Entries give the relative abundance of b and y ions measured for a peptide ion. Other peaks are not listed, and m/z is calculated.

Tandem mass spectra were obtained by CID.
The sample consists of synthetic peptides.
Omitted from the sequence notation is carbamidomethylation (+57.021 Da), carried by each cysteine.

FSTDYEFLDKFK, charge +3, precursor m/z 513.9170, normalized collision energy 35
235.108|7 b2
399.231|6 y6(2+)
422.276|2 y3
451.182|4 b4
537.303|2 y4
545.284|7 y8(2+)
602.798|5 y9(2+)
650.387|2 y5
653.322|100 y10(2+)
696.838|61 y11(2+)
743.288|1 b6
797.456|2 y6

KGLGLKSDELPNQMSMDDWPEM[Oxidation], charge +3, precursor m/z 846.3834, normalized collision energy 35
392.149|21 y3
469.313|3 b5
521.301|5 b10(2+)
578.228|3 y4
626.848|2 b12(2+)
690.878|6 b13(2+)
756.398|11 b14(2+)
799.467|2 b8
865.434|3 b16(2+)
922.948|3 b17(2+)
939.322|1 y7
980.461|9 b18(2+)
1026.354|4 y8
1041.594|2 b10
1073.501|100 b19(2+)
1122.027|6 b20(2+)
1157.395|2 y9
1186.548|20 b21(2+)
1496.549|4 y12

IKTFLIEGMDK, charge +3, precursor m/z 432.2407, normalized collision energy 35
147.113|3 y1
172.121|1 b3(2+)
197.094|1 y3(2+)
242.186|4 b2
262.140|7 y2
290.126|8 y5(2+)
302.197|15 b5(2+)
343.234|1 b3
346.668|32 y6(2+)
358.739|41 b6(2+)
393.180|5 y3
403.210|4 y7(2+)
423.260|45 b7(2+)
450.202|58 y4
451.771|4 b8(2+)
490.302|4 b4
527.268|11 y9(2+)
574.805|4 b10(2+)
579.244|100 y5
591.315|17 y10(2+)
603.386|48 b5
692.328|17 y6
716.471|18 b6
805.412|2 y7

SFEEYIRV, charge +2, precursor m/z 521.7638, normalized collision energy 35
235.108|27 b2
274.187|32 y2
275.671|11 y4(2+)
364.150|10 b3
387.271|26 y3
404.714|26 y6(2+)
463.224|100 b7(2+)
478.248|6 y7(2+)
493.193|20 b4
550.335|22 y4
656.256|11 b5
679.377|29 y5
769.340|14 b6
808.420|72 y6
925.441|14 b7

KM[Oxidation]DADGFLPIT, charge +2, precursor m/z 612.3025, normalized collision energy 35
330.202|45 y3
443.286|10 y4
447.705|2 b8(2+)
462.202|1 b4
496.231|21 b9(2+)
552.773|52 b10(2+)
577.229|5 b5
590.355|3 y5
647.376|2 y6
762.403|2 y7
781.319|15 b7
894.403|100 b8
1104.539|3 b10

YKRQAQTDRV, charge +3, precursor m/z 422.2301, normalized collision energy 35
274.187|5 y2
292.166|2 b2
309.664|2 y5(2+)
324.185|3 b5(2+)
345.182|3 y6(2+)
388.214|3 b6(2+)
389.214|100 y3
487.262|32 y8(2+)
490.262|14 y4
496.251|5 b8(2+)
551.310|11 y9(2+)
576.325|2 b4
618.321|4 y5

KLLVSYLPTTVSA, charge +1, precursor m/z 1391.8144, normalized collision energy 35
454.339|2 b4
541.371|2 b5
575.304|5 y6
688.388|4 y7
704.434|10 b6
817.518|80 b7
914.571|2 b8
938.483|2 y9
1015.619|7 b9
1116.666|24 b10
1215.735|100 b11
1302.767|26 b12